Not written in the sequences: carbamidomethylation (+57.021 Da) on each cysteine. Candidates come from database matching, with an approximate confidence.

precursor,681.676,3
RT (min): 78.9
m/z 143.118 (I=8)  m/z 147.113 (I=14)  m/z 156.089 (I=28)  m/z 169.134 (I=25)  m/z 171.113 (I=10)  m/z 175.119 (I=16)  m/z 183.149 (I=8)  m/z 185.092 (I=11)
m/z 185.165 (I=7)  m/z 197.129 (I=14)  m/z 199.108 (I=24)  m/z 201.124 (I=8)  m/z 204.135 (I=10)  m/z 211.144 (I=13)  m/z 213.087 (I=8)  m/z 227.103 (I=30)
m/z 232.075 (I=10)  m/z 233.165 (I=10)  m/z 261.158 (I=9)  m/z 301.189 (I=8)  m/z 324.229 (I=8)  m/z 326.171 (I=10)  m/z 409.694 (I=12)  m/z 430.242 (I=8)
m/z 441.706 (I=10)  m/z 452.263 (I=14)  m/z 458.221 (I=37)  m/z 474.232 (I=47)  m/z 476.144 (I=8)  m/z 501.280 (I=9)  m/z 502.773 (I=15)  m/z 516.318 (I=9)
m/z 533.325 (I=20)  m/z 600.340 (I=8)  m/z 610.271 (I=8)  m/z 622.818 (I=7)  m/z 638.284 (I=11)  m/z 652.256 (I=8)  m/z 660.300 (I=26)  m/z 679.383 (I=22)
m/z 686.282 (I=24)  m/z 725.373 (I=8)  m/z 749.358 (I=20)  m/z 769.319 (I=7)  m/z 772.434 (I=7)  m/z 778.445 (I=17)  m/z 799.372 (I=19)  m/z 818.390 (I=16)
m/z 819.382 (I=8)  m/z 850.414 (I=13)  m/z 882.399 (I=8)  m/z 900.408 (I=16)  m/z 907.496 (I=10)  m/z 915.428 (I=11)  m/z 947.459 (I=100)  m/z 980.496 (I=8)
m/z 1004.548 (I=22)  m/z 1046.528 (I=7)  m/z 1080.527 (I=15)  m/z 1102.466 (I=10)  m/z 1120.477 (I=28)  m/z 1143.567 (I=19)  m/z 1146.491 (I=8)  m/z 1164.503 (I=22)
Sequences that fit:
- ACEDPLITPVPTSENPFR - 99%
Modifications: only the fixed ones
Elemental formula: C89H139N23O30S
Calculated monoisotopic mass: 2041.9779 Da
Matched intensity: 31%
Backbone bonds with an ion: 10 of 17
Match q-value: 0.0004
Protein's organism: Mus musculus
Neutral mass: 2042.006 Da
Residues whose order the peaks leave open: A1-C2, E3-D4, P5-L6, S13-F17
Peak assignments:
175.12  y1
749.36  y6
850.41  y7
947.46  y8
474.23  y8²⁺
1046.53  y9
622.82  y11²⁺
232.08  b2
476.14  b4
686.28  b6
799.37  b7
900.41  b8
882.40  b8-H2O
324.23  PLI internal
326.17  DPL internal

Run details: Source organism: Mus musculus. Sample details: material: brain tryptic digest; dose: 100 ng peptide injected. Peptides were generated by digestion with trypsin. Fragmentation: HCD; instrument: Q Exactive.